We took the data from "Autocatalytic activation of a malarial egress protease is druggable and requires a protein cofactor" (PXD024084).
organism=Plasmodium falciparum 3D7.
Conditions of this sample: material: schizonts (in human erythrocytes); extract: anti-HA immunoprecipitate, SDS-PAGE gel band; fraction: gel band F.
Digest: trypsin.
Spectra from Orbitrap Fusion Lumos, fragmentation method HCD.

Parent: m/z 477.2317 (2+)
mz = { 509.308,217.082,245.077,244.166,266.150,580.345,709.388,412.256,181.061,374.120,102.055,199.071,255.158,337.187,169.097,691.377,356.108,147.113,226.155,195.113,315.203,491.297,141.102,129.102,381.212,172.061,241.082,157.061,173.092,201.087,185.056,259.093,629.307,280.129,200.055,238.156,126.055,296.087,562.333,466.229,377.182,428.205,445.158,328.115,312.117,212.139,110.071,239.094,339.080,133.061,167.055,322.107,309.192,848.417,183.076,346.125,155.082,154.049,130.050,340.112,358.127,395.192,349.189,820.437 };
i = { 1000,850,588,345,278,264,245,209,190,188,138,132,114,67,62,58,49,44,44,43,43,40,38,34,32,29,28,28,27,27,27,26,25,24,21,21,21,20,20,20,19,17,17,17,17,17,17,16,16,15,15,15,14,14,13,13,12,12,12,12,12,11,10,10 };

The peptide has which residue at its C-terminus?
K, that is, lysine.

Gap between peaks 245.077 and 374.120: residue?
Difference 129.043, in line with glutamate (E) (residue mass 129.043).

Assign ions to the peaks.
147.113 -> y(1) +K; 244.166 -> y(2) +P; 315.203 -> y(3) +A; 412.256 -> y(4) +P; 509.308 -> y(5) +P; 255.158 -> y(5)^2; 580.345 -> y(6) +A; 709.388 -> y(7) +E; 245.077 -> b(2) +DE; 374.120 -> b(3) +E; 445.158 -> b(4) +A; 129.102 -> y(1)-H2O; 226.155 -> y(2)-H2O; 691.377 -> y(7)-H2O; 356.108 -> b(3)-H2O; 217.082 -> a(2); 346.125 -> a(3); 141.102 -> int. AP-CO; 169.097 -> int. AP; 173.092 -> int. EA-CO; 183.076 -> int. EA-H2O; 195.113 -> int. PP; 201.087 -> int. EA; 241.082 -> int. EE-H2O; 259.093 -> int. EE; 266.150 -> int. APP; 337.187 -> int. APPA; 395.192 -> int. EAPP; 102.055 -> Imm-E

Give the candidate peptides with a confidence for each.
DEEAPPAPK
Probability correct: 99%

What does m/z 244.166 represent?
m/z 244.166: y(2), the last 2 residues (PK), charge 1+.

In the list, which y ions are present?
y1, y2, y3, y4, y5, y6 and y7.

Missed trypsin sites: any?
None were missed.